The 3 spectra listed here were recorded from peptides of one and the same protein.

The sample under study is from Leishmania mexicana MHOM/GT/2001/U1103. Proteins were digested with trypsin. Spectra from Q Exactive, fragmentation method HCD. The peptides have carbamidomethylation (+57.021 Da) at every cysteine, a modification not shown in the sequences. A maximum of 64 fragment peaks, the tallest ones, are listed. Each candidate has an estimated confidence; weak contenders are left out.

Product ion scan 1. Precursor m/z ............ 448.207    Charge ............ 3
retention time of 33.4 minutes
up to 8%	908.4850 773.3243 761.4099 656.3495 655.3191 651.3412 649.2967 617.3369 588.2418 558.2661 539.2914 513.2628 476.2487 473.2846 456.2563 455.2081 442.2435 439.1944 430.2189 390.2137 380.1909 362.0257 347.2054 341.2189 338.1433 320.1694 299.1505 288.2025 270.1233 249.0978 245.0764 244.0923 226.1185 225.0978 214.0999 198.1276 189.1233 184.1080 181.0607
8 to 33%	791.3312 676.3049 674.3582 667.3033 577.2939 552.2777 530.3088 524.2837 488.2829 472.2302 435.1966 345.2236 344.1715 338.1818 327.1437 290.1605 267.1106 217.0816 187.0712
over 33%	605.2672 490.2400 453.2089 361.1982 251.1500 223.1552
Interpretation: HLSDVDADEWR
Match probability: 0.99
Interpreted peaks: [(187.0712, "int DA"), (217.0816, "int DE-CO"), (223.1552, "a2"), (245.0764, "int DE"), (251.1500, "b2"), (320.1694, "b3-H2O"), (338.1818, "b3"), (344.1715, "y2-NH3"), (361.1982, "y2"), (435.1966, "b4-H2O"), (453.2089, "b4"), (472.2302, "y3-H2O"), (490.2400, "y3"), (524.2837, "a5"), (552.2777, "b5"), (588.2418, "y4-NH3"), (605.2672, "y4"), (649.2967, "b6-H2O"), (667.3033, "b6"), (676.3049, "y5"), (773.3243, "y6-H2O"), (791.3312, "y6")]

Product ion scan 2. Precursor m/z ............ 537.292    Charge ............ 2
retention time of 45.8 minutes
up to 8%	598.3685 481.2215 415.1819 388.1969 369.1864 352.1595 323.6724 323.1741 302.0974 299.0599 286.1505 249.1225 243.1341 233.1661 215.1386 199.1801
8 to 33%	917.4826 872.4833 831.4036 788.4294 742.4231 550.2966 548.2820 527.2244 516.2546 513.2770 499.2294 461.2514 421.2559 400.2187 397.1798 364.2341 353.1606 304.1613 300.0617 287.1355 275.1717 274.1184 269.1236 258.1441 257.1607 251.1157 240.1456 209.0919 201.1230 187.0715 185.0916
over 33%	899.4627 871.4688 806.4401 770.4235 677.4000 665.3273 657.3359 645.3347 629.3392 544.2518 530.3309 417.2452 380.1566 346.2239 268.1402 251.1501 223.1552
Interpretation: [Gln->pyro-Glu]-QREFILER
Match probability: 0.99
Interpreted peaks: [(215.1386, "int LE-CO"), (240.1456, "a2"), (243.1341, "int LE"), (251.1157, "b2-NH3"), (268.1402, "b2"), (286.1505, "y2-H2O"), (287.1355, "y2-NH3"), (304.1613, "y2"), (369.1864, "a3"), (380.1566, "b3-NH3"), (397.1798, "b3"), (400.2187, "y3-NH3"), (417.2452, "y3"), (516.2546, "a4"), (527.2244, "b4-NH3"), (530.3309, "y4"), (544.2518, "b4"), (629.3392, "a5"), (657.3359, "b5"), (677.4000, "y5"), (742.4231, "a6"), (770.4235, "b6"), (788.4294, "y6-H2O"), (806.4401, "y6"), (871.4688, "a7"), (899.4627, "b7")]
Looks chimeric with: HLLGEDIGEPSWQK (3+), giving b2 251.1501, y2 275.1717, b3 364.2341, b4 421.2559, y3 461.2514, y4 548.2820, b5 550.2966, y5 645.3347, b6 665.3273, y7 831.4036

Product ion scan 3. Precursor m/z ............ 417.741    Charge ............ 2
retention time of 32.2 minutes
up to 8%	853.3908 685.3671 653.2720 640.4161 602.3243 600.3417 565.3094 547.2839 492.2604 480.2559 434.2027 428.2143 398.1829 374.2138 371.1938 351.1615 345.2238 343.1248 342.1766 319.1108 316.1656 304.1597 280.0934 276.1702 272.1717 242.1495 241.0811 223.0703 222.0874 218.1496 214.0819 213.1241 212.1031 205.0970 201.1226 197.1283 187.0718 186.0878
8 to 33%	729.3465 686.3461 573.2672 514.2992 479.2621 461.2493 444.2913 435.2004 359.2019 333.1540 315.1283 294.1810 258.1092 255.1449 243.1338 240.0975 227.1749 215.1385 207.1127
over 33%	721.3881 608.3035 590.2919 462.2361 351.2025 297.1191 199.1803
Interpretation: LLEQGFK
Match probability: 0.99
Interpreted peaks: [(186.0878, "int QG"), (199.1803, "a2"), (205.0970, "int GF"), (215.1385, "int LE-CO"), (227.1749, "b2"), (240.0975, "int EQ-H2O"), (243.1338, "int LE"), (258.1092, "int EQ"), (276.1702, "y2-H2O"), (294.1810, "y2"), (297.1191, "int EQG-H2O"), (315.1283, "int EQG"), (333.1540, "int QGF"), (351.2025, "y3"), (371.1938, "int LEQ"), (428.2143, "int LEQG"), (461.2493, "y4-H2O"), (462.2361, "y4-NH3"), (479.2621, "y4"), (590.2919, "y5-H2O"), (608.3035, "y5"), (721.3881, "y6")]

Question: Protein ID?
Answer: RNA helicase (LMXM_36_2130, E9ASZ0).

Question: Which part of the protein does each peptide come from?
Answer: HLSDVDADEWR (76-86), LLEQGFK (120-126), QREFILER (386-393).

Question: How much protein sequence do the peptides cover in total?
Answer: Sequence coverage: 26/571 residues, 5%.